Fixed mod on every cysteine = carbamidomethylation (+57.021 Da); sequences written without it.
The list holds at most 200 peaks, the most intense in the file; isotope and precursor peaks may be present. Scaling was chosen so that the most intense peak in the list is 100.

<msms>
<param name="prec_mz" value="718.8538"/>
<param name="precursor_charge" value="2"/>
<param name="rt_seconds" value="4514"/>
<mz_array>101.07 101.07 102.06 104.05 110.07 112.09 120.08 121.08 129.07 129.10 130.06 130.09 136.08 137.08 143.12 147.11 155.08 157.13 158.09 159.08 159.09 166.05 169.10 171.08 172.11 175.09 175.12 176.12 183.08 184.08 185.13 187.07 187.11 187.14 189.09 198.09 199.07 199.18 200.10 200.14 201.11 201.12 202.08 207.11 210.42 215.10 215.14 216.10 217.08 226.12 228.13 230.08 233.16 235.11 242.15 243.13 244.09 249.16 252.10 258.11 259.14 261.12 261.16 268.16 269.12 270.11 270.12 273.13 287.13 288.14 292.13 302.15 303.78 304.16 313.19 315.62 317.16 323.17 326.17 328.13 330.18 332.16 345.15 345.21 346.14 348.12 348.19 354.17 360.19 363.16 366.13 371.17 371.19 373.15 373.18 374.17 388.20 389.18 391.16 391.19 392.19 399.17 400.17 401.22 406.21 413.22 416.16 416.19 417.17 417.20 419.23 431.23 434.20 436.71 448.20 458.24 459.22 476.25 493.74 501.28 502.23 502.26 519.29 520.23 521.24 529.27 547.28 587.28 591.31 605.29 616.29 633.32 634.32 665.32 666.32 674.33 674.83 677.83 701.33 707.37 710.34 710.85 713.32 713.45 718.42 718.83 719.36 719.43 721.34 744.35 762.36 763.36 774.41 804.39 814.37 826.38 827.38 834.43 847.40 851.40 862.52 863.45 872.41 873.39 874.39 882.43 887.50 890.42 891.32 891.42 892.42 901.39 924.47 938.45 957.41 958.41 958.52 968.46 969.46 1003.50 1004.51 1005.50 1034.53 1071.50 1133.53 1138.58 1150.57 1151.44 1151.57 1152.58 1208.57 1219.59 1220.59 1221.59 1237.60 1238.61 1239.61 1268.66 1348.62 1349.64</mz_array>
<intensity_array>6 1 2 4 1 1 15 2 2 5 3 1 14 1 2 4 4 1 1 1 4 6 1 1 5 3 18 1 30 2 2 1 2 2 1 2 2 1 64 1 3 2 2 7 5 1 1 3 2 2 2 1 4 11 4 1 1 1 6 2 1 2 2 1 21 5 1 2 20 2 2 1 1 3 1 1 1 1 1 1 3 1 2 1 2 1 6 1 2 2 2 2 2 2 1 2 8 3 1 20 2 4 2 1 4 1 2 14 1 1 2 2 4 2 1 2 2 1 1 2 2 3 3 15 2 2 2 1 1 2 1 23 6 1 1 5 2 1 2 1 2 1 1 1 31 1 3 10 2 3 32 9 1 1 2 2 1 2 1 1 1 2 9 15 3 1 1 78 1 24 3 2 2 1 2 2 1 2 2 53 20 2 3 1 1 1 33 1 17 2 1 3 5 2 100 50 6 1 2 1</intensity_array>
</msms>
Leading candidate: AQSFIQELESER
Confidence in the match: 0.99
Alternative assignments: -
Modifications: none | Calculated mass: 1435.6943 Da | Mass error: -0.9 ppm | Bond coverage: 10 of 11 | From protein: Gelsolin-like protein 1 isoform X1 (LOC116300252, A0A6P8IE70) | Position in protein: 221-232 | Neutral mass: 1435.693 Da | Residues the ladder does not order: A1-Q2
Ion assignments:
101.07	Q immonium
102.06	E immonium
112.09	R-NH3 immonium
120.08	F immonium
121.08	F immonium isotope
158.09	y(1)-NH3
172.11	a(2)
175.12	y(1)
176.12	y(1) isotope
183.08	b(2)-NH3
184.08	b(2)-NH3 isotope
189.09	internal ES-CO
198.09	internal QS-H2O
199.07	internal ES-H2O
200.10	b(2)
201.11	b(2) isotope
207.11	internal SF-CO
215.14	internal EL-CO
216.10	internal QS
217.08	internal ES
233.16	internal FI-CO
235.11	internal SF
242.15	internal IQ
243.13	internal EL
258.11	internal QE
259.14	a(3)
261.16	internal FI
269.12	b(3)-H2O
270.11	b(3)-NH3
270.12	b(3)-H2O isotope
287.13	b(3)
288.14	b(3) isotope
304.16	y(2)
330.18	internal SFI-H2O
345.15	internal QSF-H2O
348.19	internal SFI
363.16	internal QSF
371.19	internal IQE
373.18	y(3)-H2O
374.17	y(3)-NH3
391.19	y(3)
392.19	y(3) isotope
406.21	a(4)
416.19	b(4)-H2O
417.17	b(4)-NH3
417.20	b(4)-H2O isotope
434.20	b(4)
436.71	y(7)-H2O^2+
476.25	internal QSFI
493.74	y(8)-NH3^2+
502.23	y(4)-H2O
519.29	a(5)
520.23	y(4)
521.24	y(4) isotope
529.27	b(5)-H2O
547.28	b(5)
616.29	y(5)-NH3
633.32	y(5)
634.32	y(5) isotope
674.33	y(11)-H2O^2+
674.83	y(11)-H2O^2+ isotope
710.34	parent-NH3^2+
710.85	parent-NH3^2+ isotope
744.35	y(6)-H2O
762.36	y(6)
763.36	y(6) isotope
804.39	b(7)
872.41	y(7)-H2O
873.39	y(7)-NH3
874.39	y(7)-NH3 isotope
890.42	y(7)
891.42	y(7) isotope
892.42	y(7) 2nd isotope
1003.50	y(8)
1004.51	y(8) isotope
1005.50	y(8) 2nd isotope
1133.53	b(10)
1150.57	y(9)
1151.57	y(9) isotope
1152.58	y(9) 2nd isotope
1219.59	y(10)-H2O
1220.59	y(10)-NH3
1221.59	y(10)-NH3 isotope
1237.60	y(10)
1238.61	y(10) isotope
1239.61	y(10) 2nd isotope
1348.62	y(11)-NH3

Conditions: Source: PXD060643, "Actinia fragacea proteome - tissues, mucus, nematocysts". The specimen is from Actinia fragacea. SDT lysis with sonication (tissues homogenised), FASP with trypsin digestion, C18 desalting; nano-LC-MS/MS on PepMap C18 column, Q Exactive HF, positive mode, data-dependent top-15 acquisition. The sample: material: nematocysts; extract: SDT buffer protein extract, trypsin digest. The peptides come from proteins digested with trypsin. The mass spectrometer used for acquisition was Q Exactive HF.